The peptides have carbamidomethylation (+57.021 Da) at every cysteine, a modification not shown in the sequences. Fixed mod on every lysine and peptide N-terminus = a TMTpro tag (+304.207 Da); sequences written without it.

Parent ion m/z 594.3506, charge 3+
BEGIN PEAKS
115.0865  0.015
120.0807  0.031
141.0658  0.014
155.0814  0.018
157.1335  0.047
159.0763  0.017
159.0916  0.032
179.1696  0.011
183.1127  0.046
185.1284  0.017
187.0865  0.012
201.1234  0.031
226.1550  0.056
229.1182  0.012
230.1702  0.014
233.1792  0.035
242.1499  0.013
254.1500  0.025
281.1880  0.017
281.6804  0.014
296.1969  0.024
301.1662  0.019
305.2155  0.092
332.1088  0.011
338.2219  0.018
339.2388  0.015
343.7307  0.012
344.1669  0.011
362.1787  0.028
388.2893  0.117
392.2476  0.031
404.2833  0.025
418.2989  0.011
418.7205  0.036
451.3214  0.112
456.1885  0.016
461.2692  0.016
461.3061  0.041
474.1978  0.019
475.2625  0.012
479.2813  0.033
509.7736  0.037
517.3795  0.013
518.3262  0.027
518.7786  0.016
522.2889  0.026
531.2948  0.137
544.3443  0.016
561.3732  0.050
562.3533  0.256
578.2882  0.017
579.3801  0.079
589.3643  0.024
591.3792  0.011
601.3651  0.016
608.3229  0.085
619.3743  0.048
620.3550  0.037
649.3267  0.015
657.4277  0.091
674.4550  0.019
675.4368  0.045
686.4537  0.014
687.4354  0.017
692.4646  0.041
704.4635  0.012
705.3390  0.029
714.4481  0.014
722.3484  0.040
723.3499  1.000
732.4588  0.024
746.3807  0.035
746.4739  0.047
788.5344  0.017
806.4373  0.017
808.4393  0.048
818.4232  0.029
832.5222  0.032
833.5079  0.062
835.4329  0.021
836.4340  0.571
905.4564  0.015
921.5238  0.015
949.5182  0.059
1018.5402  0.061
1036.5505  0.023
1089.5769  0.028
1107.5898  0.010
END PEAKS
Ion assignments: no assignments
Rank 1: no confident match
Observed mass: 1780.030 Da

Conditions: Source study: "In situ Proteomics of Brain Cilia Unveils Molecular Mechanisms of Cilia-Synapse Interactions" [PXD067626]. Organism of origin: Mus musculus. The sample: extract: streptavidin-enriched biotinylated proteins; fraction: fraction 6. The peptides result from digestion with trypsin. Fragmentation | HCD.